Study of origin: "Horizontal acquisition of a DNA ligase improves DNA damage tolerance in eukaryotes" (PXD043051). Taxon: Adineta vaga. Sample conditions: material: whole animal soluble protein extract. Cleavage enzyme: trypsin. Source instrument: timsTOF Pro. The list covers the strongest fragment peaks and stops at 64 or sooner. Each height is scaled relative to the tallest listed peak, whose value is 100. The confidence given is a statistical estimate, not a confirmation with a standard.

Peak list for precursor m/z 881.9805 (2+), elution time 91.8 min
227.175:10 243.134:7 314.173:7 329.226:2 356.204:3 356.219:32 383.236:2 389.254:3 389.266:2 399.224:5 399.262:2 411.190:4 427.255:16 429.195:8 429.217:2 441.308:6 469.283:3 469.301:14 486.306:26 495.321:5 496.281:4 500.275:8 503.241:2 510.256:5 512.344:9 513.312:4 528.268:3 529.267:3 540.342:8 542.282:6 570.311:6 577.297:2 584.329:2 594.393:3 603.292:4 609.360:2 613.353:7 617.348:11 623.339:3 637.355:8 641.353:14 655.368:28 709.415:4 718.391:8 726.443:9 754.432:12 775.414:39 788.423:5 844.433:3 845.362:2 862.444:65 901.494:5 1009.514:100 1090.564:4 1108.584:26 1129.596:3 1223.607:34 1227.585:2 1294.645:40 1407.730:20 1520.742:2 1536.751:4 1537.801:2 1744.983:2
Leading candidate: LIELADVFSGTMPLTR
Match confidence: secure
Alternatives: none
PTMs: none | Precursor error: +7.3 ppm | Neutral mass: 1761.946 Da
Peak identities: 389.254 (y3), 486.306 (y4), 617.348 (y5), 718.391 (y6), 775.414 (y7), 862.444 (y8), 1009.514 (y9), 1108.584 (y10), 1223.607 (y11), 1294.645 (y12), 1407.730 (y13), 227.175 (b2), 356.219 (b3), 469.301 (b4), 540.342 (b5), 655.368 (b6), 754.432 (b7), 901.494 (b8), 469.283 (y4-NH3), 844.433 (y8-H2O), 1090.564 (y10-H2O), 637.355 (b6-H2O), 441.308 (a4), 512.344 (a5), 726.443 (a7), 243.134 (IE internal), 314.173 (ELA internal), 399.224 (LADV internal), 427.255 (IELA internal), 429.195 (ELAD internal)